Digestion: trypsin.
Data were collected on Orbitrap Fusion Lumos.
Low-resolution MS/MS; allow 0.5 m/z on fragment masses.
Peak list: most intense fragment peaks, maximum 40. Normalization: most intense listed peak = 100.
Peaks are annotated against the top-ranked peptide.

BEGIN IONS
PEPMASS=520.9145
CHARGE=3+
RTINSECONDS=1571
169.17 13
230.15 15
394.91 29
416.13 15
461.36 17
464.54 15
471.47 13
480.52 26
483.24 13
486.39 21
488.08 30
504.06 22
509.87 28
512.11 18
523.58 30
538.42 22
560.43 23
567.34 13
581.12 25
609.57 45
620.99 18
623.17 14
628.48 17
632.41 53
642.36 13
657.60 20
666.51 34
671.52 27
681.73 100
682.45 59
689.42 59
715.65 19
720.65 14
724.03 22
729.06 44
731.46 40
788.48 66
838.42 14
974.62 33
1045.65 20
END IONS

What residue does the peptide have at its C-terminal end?
K = lysine.

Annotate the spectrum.
y4: 461.36
y5 +V: 560.43
y6 +E: 689.42
y7 +V: 788.48
y7 2+: 394.91
y8 +W: 974.62
y8 2+: 488.08
y9 +A: 1045.65
y9 2+: 523.58
y10 2+ +D: 581.12
y11 2+ +G: 609.57
y12 2+ +N: 666.51
y13 2+ +D: 724.03
y13 3+: 483.24
b2 +ND: 230.15
y6-H2O: 671.52
y12-H2O 2+: 657.60

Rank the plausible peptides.
NDNGDAWVEVKGEK [99%]

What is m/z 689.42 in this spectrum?
At m/z 689.42 the ion is y6, which denotes the last 6 residues (EVKGEK), charge 1+.

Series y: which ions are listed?
y4, y5, y6, y7, y8, y9, y10, y11, y12 and y13.